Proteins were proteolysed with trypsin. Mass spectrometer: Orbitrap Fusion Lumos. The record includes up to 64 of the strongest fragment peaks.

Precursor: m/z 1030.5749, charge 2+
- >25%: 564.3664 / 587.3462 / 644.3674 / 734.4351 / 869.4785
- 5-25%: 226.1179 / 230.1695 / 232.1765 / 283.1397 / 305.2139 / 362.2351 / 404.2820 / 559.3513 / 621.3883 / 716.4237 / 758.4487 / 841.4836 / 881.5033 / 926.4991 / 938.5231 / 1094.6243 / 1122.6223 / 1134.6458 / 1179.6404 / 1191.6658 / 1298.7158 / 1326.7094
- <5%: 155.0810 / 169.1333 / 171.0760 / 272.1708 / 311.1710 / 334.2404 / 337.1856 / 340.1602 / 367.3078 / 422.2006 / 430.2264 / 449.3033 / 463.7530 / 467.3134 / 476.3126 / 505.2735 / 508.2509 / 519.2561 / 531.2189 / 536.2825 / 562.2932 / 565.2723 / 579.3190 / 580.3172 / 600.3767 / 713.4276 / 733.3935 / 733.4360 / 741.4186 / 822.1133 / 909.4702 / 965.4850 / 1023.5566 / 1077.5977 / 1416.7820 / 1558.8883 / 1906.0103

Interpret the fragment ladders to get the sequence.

The 2+ precursor at m/z 1030.5749 corresponds to a neutral mass of 2059.135 Da.

y ladder as read from the C-terminus, with water plus a proton (19.018) as the base:
y? 564.3664: +545.3486 = an unassigned stretch
y? 621.3883: +57.0219 = G
y? 734.4351: +113.0468 = P(+15.99)
y? 881.5033: +147.0682 = F
y? 938.5231: +57.0198 = G
y? 1134.6458: +196.1227 = a gap that may be P + V (this step gives no order)
y? 1191.6658: +57.0200 = G
y? 1416.7820: +225.1162 = a gap that may be P + Q (this step gives no order)
Spacing between the final y ion and MH+: 643.36 = an unassigned stretch

b ladder, starting at 1.007 for a proton, read from the N-terminus:
b1 362.2351: +361.2278 = G with the terminal +304.21
b3 587.3462: +225.1111 = a gap that may be P + Q (this step gives no order)
b4 644.3674: +57.0212 = G
b5 741.4186: +97.0512 = P
b6 869.4785: +128.0599 = Q
b7 926.4991: +57.0206 = G
b8 1023.5566: +97.0575 = P
b9 1122.6223: +99.0657 = V
b10 1179.6404: +57.0181 = G
b11 1326.7094: +147.0690 = F

Putting the steps together: [TMTpro]-G<gap 225.1111>GPQGPVGFP[Oxidation]G<gap 545.3486>. This is not a full sequence.

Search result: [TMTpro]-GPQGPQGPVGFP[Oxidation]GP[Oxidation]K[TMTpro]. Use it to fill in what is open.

PQ weighs 225.111, for the gap of 225.1111.
P[Oxidation]K[TMTpro] weighs 545.350, for the gap of 545.3486.
Total: 2059.135 Da calculated, 2059.135 Da from the precursor.

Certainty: 0.90
Identified fragments:
ion	m/z
int(GP)	155.0810
int(P[Oxidation]G)	171.0760
int(PQ)	226.1179
int(PQG)	283.1397
whole tag	305.2139
int(GPVG)	311.1710
a(1)	334.2404
int(GPQG)	340.1602
b(1)	362.2351
int(PQGPQ)	508.2509
int(PQGPVG)	536.2825
a(3)	559.3513
y(2)	564.3664
int(PQGPQG)	565.2723
b(3)	587.3462
y(3)	621.3883
b(4)	644.3674
a(5)	713.4276
y(4)-H2O	716.4237
y(4)	734.4351
b(5)	741.4186
a(6)	841.4836
b(6)	869.4785
y(5)	881.5033
b(7)-NH3	909.4702
b(7)	926.4991
y(6)	938.5231
b(8)	1023.5566
a(9)	1094.6243
b(9)	1122.6223
y(8)	1134.6458
b(10)	1179.6404
y(9)	1191.6658
a(11)	1298.7158
b(11)	1326.7094
y(11)	1416.7820